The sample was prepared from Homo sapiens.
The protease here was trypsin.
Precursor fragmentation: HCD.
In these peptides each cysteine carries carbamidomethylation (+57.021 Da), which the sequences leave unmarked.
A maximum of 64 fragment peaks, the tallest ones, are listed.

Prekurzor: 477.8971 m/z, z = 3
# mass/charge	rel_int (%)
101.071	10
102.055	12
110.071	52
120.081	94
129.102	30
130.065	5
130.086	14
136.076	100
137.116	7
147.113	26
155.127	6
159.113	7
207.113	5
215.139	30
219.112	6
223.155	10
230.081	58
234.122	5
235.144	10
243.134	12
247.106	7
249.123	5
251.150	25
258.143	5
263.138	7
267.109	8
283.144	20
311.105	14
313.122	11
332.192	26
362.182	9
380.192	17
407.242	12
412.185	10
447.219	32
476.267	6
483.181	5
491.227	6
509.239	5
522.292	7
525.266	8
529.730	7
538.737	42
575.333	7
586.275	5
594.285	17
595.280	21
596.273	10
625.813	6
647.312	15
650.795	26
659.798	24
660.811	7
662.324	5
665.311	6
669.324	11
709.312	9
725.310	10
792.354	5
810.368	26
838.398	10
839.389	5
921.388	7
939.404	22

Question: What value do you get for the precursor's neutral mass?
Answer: 1430.669 Da, obtained as 3 × (m/z − 1.00728).

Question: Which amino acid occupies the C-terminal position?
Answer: K, that is, lysine.

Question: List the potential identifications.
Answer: IELHETDFN[+0.9840]GQK
ID confidence: high, 99%

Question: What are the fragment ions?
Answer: 120.081 -> imm F, 110.071 -> imm H, 538.737 -> y9^2+, 447.219 -> y4, 129.102 -> y1-H2O, 215.139 -> a2, 147.113 -> y1, 332.192 -> y3, 650.795 -> y11-H2O^2+, 810.368 -> y7, 251.150 -> LH internal, 659.798 -> y11^2+, 939.404 -> y8, 595.280 -> y10^2+, 594.285 -> y5, 380.192 -> ELH internal, 130.086 -> y1-NH3, 243.134 -> b2, 102.055 -> imm E, 838.398 -> b7, 223.155 -> LH-CO internal, 101.071 -> imm Q, 362.182 -> b6^2+, 709.312 -> y6, 267.109 -> HE internal, 529.730 -> y9-H2O^2+, 921.388 -> y8-H2O, 258.143 -> y2-NH3, 509.239 -> ELHE internal, 586.275 -> y10-H2O^2+, 792.354 -> y7-H2O, 483.181 -> HETD internal

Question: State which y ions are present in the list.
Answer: y1, y3, y4, y5, y6, y7, y8, y9, y10 and y11.

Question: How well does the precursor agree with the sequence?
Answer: Against the calculated m/z of 477.8965, the error is +1.2 ppm.